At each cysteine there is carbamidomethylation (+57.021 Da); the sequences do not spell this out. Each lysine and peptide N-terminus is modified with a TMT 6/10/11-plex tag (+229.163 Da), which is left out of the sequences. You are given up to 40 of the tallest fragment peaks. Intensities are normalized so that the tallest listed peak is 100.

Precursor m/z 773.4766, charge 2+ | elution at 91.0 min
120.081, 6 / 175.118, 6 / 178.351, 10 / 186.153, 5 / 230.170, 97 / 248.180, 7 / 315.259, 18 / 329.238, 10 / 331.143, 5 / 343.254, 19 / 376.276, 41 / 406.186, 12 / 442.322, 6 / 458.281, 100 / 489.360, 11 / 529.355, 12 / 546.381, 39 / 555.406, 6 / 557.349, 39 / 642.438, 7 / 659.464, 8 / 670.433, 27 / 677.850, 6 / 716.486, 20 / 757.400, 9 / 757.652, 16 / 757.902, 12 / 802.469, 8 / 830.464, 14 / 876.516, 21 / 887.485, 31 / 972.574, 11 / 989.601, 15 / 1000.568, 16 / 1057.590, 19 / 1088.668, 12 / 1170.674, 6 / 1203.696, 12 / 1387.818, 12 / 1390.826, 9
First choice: IDVLCGIGIK
Confidence: 99%
Mods: only the fixed ones
Formula: C64[13C]8H126N14[15N]2O18S
Precursor mass error: +1.3 ppm
Backbone bonds with an ion: 9 of 9
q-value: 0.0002
Source protein: Probable E3 ubiquitin-protein ligase HERC1 (HERC1, Q15751)
Location: 4233-4242
Neutral mass: 1544.939 Da
Order taken from the database: none
Ions assigned:
376.276	y1
489.360	y2
546.381	y3
659.464	y4
716.486	y5
876.516	y6
989.601	y7
1088.668	y8
1203.696	y9
343.254	b1
458.281	b2
557.349	b3
670.433	b4
830.464	b5
887.485	b6
1000.568	b7
1057.590	b8
1170.674	b9
642.438	y4-NH3
972.574	y7-NH3
315.259	a1
529.355	a3
802.469	a5
331.143	int. LCG
230.170	cleaved tag

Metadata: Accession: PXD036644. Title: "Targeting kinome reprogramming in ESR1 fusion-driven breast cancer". Species listed for the study: Homo sapiens and Mus musculus. Experimental condition: material: patient-derived xenograft tumor; clinical group: ER-positive breast cancer; fraction: 04. Enzyme used for proteolysis: trypsin. Fragment spectra were generated by HCD and measured on LTQ Orbitrap.